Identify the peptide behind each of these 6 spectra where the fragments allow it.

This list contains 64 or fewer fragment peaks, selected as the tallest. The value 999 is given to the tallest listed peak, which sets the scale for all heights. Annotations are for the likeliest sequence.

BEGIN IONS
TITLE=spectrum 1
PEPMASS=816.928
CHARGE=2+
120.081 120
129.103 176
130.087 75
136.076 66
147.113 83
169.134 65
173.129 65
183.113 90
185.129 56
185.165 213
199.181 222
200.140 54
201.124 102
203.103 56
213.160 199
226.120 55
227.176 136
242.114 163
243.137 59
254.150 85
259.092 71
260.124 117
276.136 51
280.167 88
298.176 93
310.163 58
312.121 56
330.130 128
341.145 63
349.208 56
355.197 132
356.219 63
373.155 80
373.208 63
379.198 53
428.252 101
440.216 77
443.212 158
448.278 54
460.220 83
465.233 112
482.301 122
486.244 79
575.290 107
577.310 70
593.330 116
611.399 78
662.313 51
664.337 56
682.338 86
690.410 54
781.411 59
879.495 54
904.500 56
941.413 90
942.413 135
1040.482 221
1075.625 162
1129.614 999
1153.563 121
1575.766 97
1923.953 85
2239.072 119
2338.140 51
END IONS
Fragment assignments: 147.113 = y1+ +K | 349.208 = y3+ +TT | 448.278 = y4+ +V | 690.410 = y6+ +LE | 904.500 = y8+ +DV | 1129.614 = y10+ +PQ | 201.124 = b2+ +LS | 373.208 = b4+ +AT | 129.103 = y1-H2O+ | 130.087 = y1-NH3+ | 183.113 = b2-H2O+ | 254.150 = b3-H2O+ | 355.197 = b4-H2O+ | 486.244 = b5-H2O+ | 173.129 = a2+ | 242.114 = int. SAT-H2O | 260.124 = int. SAT | 341.145 = int. PQD | 440.216 = int. PQDV | 682.338 = int. PQDVLE
Peptide matches:
  LSATMPQDVLEVTTK | 0.99

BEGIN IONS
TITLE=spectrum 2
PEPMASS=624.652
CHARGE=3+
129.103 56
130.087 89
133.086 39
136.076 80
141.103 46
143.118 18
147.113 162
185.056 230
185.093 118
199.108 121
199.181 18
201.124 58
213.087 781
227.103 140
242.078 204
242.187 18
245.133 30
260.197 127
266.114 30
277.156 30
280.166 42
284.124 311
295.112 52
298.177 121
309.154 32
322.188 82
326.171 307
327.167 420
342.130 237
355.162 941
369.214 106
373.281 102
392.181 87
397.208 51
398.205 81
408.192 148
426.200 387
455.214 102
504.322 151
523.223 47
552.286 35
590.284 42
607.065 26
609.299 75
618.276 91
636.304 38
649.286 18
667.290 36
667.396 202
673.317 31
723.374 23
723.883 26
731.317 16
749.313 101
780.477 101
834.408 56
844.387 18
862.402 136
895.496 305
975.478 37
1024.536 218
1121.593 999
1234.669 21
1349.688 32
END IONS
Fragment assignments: 147.113 = y1+ +K | 260.197 = y2+ +I | 373.281 = y3+ +L | 504.322 = y4+ +M | 780.477 = y6+ +LY | 895.496 = y7+ +D | 1024.536 = y8+ +E | 1121.593 = y9+ +P | 1234.669 = y10+ +L | 723.883 = y12++ +PD | 185.056 = b2+ +SN[Ammonia-loss] | 242.078 = b3+ +G | 355.162 = b4+ +L | 426.200 = b5+ +A | 129.103 = y1-H2O+ | 130.087 = y1-NH3+ | 242.187 = y2-H2O+ | 408.192 = b5-H2O+ | 327.167 = a4+ | 398.205 = a5+ | 185.093 = int. PD-CO | 199.108 = int. PE-CO | 213.087 = int. PD | 227.103 = int. PE | 245.133 = int. ML | 277.156 = int. LY | 284.124 = int. APD | 295.112 = int. YM | 326.171 = int. PDL | 342.130 = int. PED | 392.181 = int. DLY | 397.208 = int. LAPD | 455.214 = int. DLPE | 523.223 = int. DLYM | 618.276 = int. PEDLY | 667.290 = int. PDLPED | 749.313 = int. PEDLYM | 136.076 = Imm-Y
Peptide matches:
  SN[Ammonia-loss]GLAPDLPEDLYMLIK | 0.75
  another sequence or form | 0.25

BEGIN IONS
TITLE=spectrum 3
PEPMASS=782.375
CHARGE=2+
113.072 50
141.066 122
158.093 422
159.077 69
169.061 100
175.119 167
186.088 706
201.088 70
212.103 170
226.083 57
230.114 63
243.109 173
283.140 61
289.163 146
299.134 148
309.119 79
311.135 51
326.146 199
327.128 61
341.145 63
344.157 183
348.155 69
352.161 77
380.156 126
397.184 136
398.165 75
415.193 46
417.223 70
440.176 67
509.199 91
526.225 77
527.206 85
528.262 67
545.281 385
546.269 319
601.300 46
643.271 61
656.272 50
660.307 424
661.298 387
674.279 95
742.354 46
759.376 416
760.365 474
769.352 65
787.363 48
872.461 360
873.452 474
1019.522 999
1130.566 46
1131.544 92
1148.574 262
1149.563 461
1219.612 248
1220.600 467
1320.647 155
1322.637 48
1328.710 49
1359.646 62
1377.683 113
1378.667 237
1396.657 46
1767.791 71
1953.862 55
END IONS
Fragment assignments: 175.119 = y1+ +R | 289.163 = y2+ +N | 417.223 = y3+ +Q | 545.281 = y4+ +Q | 660.307 = y5+ +D | 759.376 = y6+ +V | 872.461 = y7+ +L | 1019.522 = y8+ +F | 1148.574 = y9+ +E | 1219.612 = y10+ +A | 1320.647 = y11+ +T | 1377.683 = y12+ +G | 186.088 = b2+ +NA | 243.109 = b3+ +G | 344.157 = b4+ +T | 415.193 = b5+ +A | 742.354 = y6-NH3+ | 1130.566 = y9-H2O+ | 1131.544 = y9-NH3+ | 601.300 = y10-H2O++ | 169.061 = b2-NH3+ | 226.083 = b3-NH3+ | 326.146 = b4-H2O+ | 327.128 = b4-NH3+ | 397.184 = b5-H2O+ | 398.165 = b5-NH3+ | 526.225 = b6-H2O+ | 527.206 = b6-NH3+ | 674.279 = b7-NH3+ | 787.363 = b8-NH3+ | 158.093 = a2+ | 141.066 = int. GT-H2O | 159.077 = int. GT | 201.088 = int. AE | 212.103 = int. AGT-H2O | 230.114 = int. AGT | 348.155 = int. AEF
Peptide matches:
  NAGTAEFLVDQQNR at M+1 | 0.90

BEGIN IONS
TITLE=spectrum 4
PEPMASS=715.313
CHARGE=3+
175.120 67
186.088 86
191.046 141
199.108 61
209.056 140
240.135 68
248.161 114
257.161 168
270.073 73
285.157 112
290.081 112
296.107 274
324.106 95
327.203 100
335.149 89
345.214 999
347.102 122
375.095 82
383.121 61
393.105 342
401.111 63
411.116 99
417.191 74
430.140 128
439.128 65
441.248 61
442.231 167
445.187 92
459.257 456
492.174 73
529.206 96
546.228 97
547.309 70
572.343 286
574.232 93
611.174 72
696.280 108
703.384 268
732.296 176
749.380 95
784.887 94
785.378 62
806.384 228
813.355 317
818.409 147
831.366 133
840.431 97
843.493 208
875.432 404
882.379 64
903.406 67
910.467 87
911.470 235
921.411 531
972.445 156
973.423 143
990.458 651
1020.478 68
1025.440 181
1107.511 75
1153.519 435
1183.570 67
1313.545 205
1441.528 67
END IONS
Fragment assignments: 248.161 = y2+ +TK | 345.214 = y3+ +P | 459.257 = y4+ +N | 572.343 = y5+ +L | 703.384 = y6+ +M | 818.409 = y7+ +D | 875.432 = y8+ +G | 990.458 = y9+ +S[Formyl] | 1153.519 = y10+ +Y | 1313.545 = y11+ +C[Carbamidomethyl] | 186.088 = b3+ +AGG | 285.157 = b4+ +V | 445.187 = b5+ +C[Carbamidomethyl] | 574.232 = b6+ +E | 732.296 = b8+ +GT | 831.366 = b9+ +V | 1441.528 = b14+ | 327.203 = y3-H2O+ | 441.248 = y4-H2O+ | 442.231 = y4-NH3+ | 972.445 = y9-H2O+ | 973.423 = y9-NH3+ | 813.355 = b9-H2O+ | 257.161 = a4+ | 417.191 = a5+ | 199.108 = int. PT | 290.081 = int. C[Carbamidomethyl]E | 347.102 = int. C[Carbamidomethyl]EG | 439.128 = int. C[Carbamidomethyl]YS[Formyl]
Peptide matches:
  AGGVC[Carbamidomethyl]EGTVC[Carbamidomethyl]YS[Formyl]GDMLNPTK | 0.90

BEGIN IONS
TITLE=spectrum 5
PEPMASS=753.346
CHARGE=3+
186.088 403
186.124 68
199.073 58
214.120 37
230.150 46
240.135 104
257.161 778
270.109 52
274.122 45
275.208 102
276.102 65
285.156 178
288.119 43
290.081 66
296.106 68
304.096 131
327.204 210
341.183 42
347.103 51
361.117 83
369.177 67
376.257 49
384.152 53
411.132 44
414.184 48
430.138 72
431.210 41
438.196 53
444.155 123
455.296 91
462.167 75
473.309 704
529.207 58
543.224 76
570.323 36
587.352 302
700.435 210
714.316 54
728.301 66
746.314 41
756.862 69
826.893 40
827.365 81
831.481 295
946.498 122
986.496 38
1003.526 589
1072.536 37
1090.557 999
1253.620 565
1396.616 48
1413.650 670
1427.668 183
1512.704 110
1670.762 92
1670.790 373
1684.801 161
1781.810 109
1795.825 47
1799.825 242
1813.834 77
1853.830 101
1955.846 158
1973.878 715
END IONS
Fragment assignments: 275.208 = y2+ +KK | 376.257 = y3+ +T | 473.309 = y4+ +P | 587.352 = y5+ +N | 700.435 = y6+ +L | 831.481 = y7+ +M | 946.498 = y8+ +D | 1003.526 = y9+ +G | 1090.557 = y10+ +S | 1253.620 = y11+ +Y | 1413.650 = y12+ +C[Carbamidomethyl] | 756.862 = y13++ +V | 1670.790 = y15+ +GT | 1799.825 = y16+ +E | 1973.878 = y17+ +C[Propionamide] | 186.088 = b3+ +AGG | 285.156 = b4+ +V | 746.314 = b8+ | 455.296 = y4-H2O+ | 570.323 = y5-NH3+ | 986.496 = y9-NH3+ | 1396.616 = y12-NH3+ | 826.893 = y15-H2O++ | 1781.810 = y16-H2O+ | 728.301 = b8-H2O+ | 827.365 = b9-H2O+ | 257.161 = a4+ | 214.120 = int. GGV | 230.150 = int. TK | 270.109 = int. EGT-H2O | 274.122 = int. VC[Propionamide] | 276.102 = int. C[Propionamide]E-CO | 288.119 = int. EGT | 304.096 = int. C[Propionamide]E | 327.204 = int. PTK | 361.117 = int. C[Propionamide]EG | 411.132 = int. C[Carbamidomethyl]YS | 462.167 = int. C[Propionamide]EGT
Peptide matches:
  AGGVC[Propionamide]EGTVC[Carbamidomethyl]YSGDMLNPTKK | 0.90

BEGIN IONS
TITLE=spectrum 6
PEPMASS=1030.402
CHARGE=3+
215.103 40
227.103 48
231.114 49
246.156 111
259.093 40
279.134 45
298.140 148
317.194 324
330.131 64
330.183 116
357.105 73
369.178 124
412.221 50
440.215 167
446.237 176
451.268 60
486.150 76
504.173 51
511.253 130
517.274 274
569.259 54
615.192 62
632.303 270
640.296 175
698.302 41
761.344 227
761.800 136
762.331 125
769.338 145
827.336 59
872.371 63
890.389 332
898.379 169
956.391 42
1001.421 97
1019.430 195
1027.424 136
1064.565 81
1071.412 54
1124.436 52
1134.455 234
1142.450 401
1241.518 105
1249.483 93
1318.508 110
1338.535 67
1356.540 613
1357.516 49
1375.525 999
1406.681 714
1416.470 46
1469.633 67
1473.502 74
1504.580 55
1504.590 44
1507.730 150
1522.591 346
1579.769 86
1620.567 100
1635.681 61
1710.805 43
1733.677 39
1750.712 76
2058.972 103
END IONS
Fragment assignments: 246.156 = y2+ +AR | 317.194 = y3+ +A | 446.237 = y4+ +E | 517.274 = y5+ +A | 632.303 = y6+ +D | 761.344 = y7+ +E | 890.389 = y8+ +E | 1019.430 = y9+ +E | 1134.455 = y10+ +D | 1249.483 = y11+ +D | 1416.470 = y12+ +S[Phospho] | 1473.502 = y13+ +G | 1620.567 = y14+ +F | 298.140 = b3+ +APE | 369.178 = b4+ +A | 440.215 = b5+ +A | 511.253 = b6+ +A | 640.296 = b7+ +E | 769.338 = b8+ +E | 898.379 = b9+ +E | 1027.424 = b10+ +E | 1142.450 = b11+ +D | 1241.518 = b12+ +V | 1356.540 = b13+ +D | 1469.633 = b14+ +L | 872.371 = y8-H2O+ | 1001.421 = y9-H2O+ | 1318.508 = y12-H3PO4+ | 1375.525 = y13-H3PO4+ | 1522.591 = y14-H3PO4+ | 761.800 = y14-H3PO4++ | 1635.681 = y15-H3PO4+ | 1750.712 = y16-H3PO4+ | 1124.436 = b11-H2O+ | 1338.535 = b13-H2O+ | 412.221 = a5+ | 215.103 = int. DV | 227.103 = int. PE | 259.093 = int. EE | 330.131 = int. AEE | 569.259 = int. PEAAAE
Peptide matches:
  APEAAAEEEEDVDLFGS[Phospho]DDEEEDAEAAR | 0.98

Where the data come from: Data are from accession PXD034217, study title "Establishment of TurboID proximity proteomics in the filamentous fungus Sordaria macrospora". The sample was obtained from Sordaria macrospora. Digest: trypsin. Spectra from Q Exactive HF. Multiply charged fragments may be listed at their singly charged m/z, since the data were charge-deconvoluted.